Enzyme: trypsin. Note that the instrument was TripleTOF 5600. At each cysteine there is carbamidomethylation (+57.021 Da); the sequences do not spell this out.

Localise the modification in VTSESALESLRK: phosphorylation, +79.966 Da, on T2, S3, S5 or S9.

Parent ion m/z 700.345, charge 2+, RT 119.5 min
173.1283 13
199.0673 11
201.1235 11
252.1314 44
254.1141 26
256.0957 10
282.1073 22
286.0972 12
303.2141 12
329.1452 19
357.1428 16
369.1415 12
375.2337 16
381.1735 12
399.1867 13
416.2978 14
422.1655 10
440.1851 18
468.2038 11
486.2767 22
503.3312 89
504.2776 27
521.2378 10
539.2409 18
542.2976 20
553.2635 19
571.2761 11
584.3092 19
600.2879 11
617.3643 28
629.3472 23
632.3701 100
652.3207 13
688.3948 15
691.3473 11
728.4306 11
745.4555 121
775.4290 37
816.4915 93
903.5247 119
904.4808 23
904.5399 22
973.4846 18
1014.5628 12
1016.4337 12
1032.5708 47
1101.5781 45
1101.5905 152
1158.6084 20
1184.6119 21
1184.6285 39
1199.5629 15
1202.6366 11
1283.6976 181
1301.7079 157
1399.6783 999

The fragment evidence, b2 at 201.1235, y10^2+ at 600.2879 and y10 at 1199.5629, agrees with S3 but not with T2. The assignment to S3 agrees with y8 at 903.5247 and y9 at 1032.5708, while the assignment to S5 does not. On the basis of y5 at 632.3701, y6 at 745.4555 and y8 at 903.5247, the site that fits is S3, not S9. It is on S3, making the peptide VTS[+79.9663]ESALESLRK.

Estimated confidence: 99%
Explained peaks:
| m/z | ion |
|---|---|
| 173.1283 | a2 |
| 201.1235 | b2 |
| 303.2141 | y2 |
| 399.1867 | b4-H3PO4 |
| 416.2978 | y3 |
| 503.3312 | y4 |
| 600.2879 | y10^2+ |
| 632.3701 | y5 |
| 691.3473 | prec-H2O^2+ |
| 728.4306 | y6-NH3 |
| 745.4555 | y6 |
| 816.4915 | y7 |
| 903.5247 | y8 |
| 1014.5628 | y9-H2O |
| 1032.5708 | y9 |
| 1101.5905 | y10-H3PO4 |
| 1199.5629 | y10 |
| 1202.6366 | y11-H3PO4 |
| 1399.6783 | prec |